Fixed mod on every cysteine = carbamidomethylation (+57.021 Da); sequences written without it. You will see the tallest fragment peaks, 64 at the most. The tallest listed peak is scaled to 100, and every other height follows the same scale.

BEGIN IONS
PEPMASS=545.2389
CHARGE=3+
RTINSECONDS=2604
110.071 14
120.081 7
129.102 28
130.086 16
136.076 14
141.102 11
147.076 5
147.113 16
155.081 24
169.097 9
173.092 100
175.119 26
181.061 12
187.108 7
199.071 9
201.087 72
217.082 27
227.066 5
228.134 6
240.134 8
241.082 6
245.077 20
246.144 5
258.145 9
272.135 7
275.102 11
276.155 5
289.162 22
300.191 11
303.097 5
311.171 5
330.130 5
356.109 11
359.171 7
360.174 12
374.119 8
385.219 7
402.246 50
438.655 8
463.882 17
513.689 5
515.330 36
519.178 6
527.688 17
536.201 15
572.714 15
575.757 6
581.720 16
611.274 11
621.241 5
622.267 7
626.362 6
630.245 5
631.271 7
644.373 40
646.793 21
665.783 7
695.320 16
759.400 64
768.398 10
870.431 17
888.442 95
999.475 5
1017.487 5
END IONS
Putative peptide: DEPAAAAPDAGASPVEK with a calcium ion in place of two protons (+37.947 Da) (unlocalised)
Posterior probability: 0.40
Neutral mass: 1632.695 Da
Peak annotations:
ion	m/z
y1-H2O	129.10
y1-NH3	130.09
y1	147.11
a2	217.08
b2-H2O	227.07
b2	245.08
y2-H2O	258.15
y2	276.16
y15(3+)	463.88
y12(2+)	575.76
y13(2+)	611.27
y14(2+)	646.79
y15(2+)	695.32

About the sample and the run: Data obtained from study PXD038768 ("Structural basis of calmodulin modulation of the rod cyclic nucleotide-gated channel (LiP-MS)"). The sample is from Bos taurus. Recorded for this sample: material: rod outer segment membranes. Digestion protease: trypsin. The measurements used Orbitrap Exploris 480 as the mass spectrometer and HCD for fragmentation.